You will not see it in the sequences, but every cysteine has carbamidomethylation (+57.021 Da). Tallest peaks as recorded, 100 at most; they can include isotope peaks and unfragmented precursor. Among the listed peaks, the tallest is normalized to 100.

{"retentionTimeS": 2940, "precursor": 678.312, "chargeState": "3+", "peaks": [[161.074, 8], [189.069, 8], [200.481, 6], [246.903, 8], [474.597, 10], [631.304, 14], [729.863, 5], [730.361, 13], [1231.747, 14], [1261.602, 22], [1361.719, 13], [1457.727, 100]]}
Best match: GMGESNPVTGNTCDNVKPR
Match confidence: tentative
Precursor neutral mass: 2031.914 Da
Annotated peaks:
m/z 1457.727: y13
m/z 1261.602: y11
m/z 631.304: y11++
m/z 161.074: a2
m/z 189.069: b2

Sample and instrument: Species sampled: Salmonella enterica subsp. enterica serovar Typhimurium str. 14028S. The study examines how Salmonella Typhimurium adapts its proteome to growth outside the host, combining nutrient-rich (LB) or minimal (PCN) medium with growth temperatures from 8 °C to 37 °C. Whole-cell lysates of wild-type cultures at late-log phase were analysed by label-free quantification, with three biological replicates per condition. Each lower temperature was compared with 37 °C in the same medium. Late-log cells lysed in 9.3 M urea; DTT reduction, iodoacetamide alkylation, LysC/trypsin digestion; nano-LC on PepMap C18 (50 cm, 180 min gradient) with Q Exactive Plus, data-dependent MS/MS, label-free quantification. Recorded for this sample: strain: 14028s (NCTC 12023); genotype: wild type; material: whole cell lysate; treatment: growth temperature 20 °C; medium: LB medium. The digestion used trypsin.